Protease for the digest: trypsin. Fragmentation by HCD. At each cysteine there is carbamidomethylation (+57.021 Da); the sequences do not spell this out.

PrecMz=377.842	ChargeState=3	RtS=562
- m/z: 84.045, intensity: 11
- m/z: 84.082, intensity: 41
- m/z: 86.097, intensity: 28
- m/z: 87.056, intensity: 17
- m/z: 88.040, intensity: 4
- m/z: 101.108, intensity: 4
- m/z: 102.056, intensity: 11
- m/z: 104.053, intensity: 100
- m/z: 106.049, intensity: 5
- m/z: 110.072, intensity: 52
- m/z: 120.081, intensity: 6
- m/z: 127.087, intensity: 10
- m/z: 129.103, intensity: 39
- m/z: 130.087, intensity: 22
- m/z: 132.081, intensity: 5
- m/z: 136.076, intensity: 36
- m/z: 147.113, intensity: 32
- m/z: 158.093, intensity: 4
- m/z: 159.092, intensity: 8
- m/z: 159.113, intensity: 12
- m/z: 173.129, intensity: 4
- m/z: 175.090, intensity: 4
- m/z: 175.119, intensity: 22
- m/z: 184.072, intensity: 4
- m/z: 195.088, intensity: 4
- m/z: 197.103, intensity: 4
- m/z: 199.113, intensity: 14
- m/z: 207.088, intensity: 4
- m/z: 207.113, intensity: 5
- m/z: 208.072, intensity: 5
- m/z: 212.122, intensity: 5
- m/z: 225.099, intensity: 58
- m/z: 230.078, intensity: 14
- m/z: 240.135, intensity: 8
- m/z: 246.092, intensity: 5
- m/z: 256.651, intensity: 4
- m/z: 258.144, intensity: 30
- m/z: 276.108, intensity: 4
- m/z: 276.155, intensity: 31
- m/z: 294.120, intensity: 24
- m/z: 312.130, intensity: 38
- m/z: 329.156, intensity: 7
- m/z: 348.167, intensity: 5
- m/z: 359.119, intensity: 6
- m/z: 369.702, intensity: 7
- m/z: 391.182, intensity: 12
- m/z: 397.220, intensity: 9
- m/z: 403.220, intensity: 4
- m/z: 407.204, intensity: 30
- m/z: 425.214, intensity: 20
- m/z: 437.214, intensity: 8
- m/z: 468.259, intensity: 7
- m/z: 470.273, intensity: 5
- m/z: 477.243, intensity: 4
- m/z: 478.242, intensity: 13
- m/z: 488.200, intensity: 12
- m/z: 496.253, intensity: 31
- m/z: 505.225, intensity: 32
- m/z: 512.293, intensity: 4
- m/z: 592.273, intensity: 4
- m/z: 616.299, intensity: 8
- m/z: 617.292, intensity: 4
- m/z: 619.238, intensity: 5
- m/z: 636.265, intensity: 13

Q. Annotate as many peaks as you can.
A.
84.05: immonium E-H2O
84.08: immonium K-NH3
86.10: immonium L/I
87.06: immonium N
88.04: immonium D
101.11: immonium K
102.06: immonium E
104.05: immonium M
110.07: immonium H
129.10: y1-H2O
130.09: y1-NH3
147.11: y1
197.10: a2
207.09: b2-H2O
225.10: b2
230.08: internal ND
246.09: internal MN
258.14: y2-H2O
276.16: y2
294.12: b3-H2O
312.13: b3
359.12: internal NDE
391.18: y3
397.22: a4
407.20: b4-H2O
425.21: b4
468.26: a5
478.24: b5-H2O
488.20: y4-NH3
496.25: b5
505.23: y4
619.24: y5-NH3
636.27: y5

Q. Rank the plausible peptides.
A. SHSIAMNDEK
Certainty: 0.99
Other possibilities: nothing close

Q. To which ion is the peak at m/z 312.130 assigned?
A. The annotation at m/z 312.130 is b3, which stands for the first 3 residues (SHS), charge 1+.

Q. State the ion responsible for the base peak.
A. Identity of m/z 104.053: immonium M - the immonium ion of methionine.